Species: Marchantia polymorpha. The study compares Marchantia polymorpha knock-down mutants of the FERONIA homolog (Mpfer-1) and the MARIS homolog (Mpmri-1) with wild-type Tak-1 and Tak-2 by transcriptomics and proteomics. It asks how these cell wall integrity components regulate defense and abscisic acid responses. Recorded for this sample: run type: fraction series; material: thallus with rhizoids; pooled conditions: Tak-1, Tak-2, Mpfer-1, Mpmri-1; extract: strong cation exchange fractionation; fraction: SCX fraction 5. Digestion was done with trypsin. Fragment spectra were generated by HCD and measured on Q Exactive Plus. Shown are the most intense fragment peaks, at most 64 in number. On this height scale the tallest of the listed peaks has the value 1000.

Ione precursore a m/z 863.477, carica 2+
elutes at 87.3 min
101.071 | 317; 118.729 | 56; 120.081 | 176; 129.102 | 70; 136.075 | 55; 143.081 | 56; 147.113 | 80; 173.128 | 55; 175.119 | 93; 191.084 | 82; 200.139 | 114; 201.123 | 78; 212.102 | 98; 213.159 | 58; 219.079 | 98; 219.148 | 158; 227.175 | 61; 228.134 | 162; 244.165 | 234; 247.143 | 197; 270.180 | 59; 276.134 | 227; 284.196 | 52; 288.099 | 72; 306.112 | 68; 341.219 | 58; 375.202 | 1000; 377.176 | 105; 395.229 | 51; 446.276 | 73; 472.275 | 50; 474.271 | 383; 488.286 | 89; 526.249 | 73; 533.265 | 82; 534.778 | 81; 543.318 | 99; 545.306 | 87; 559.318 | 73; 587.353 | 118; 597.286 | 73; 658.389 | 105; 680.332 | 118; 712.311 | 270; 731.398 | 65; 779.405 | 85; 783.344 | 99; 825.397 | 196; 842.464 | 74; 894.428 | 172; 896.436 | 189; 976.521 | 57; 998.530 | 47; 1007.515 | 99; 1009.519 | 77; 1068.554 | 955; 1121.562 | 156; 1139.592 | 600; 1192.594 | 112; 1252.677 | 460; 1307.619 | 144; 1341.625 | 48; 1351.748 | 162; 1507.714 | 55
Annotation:
147.113: y1+ +K
244.165: y2+ +P
472.275: y4+ +DI
543.318: y5+ +A
842.464: y8+ +GLE
1068.554: y10+ +PE
534.778: y10++
1139.592: y11+ +A
1252.677: y12+ +I
1351.748: y13+ +V
247.143: b2+ +VF
375.202: b3+ +Q
474.271: b4+ +V
587.353: b5+ +I
658.389: b6+ +A
129.102: y1-H2O+
731.398: y14-H2O++
219.148: a2+
446.276: a4+
200.139: int QV-CO
213.159: int VI
228.134: int QV
276.134: int FQ
284.196: int VIA
341.219: int QVI
488.286: int FQVI
526.249: int PEGLE
597.286: int PEGLEA
101.071: imm(Q)
120.081: imm(F)
Suggested sequence: VFQVIAPEGLEADIPK
P(correct): 99%
Chemical formula: C80H128N18O24 | Calculated monoisotopic mass: 1724.9349 Da | Bond coverage: 10 of 15 | Residues whose order the peaks leave open: V1-F2, P7-E8, G9-E11, D13-I14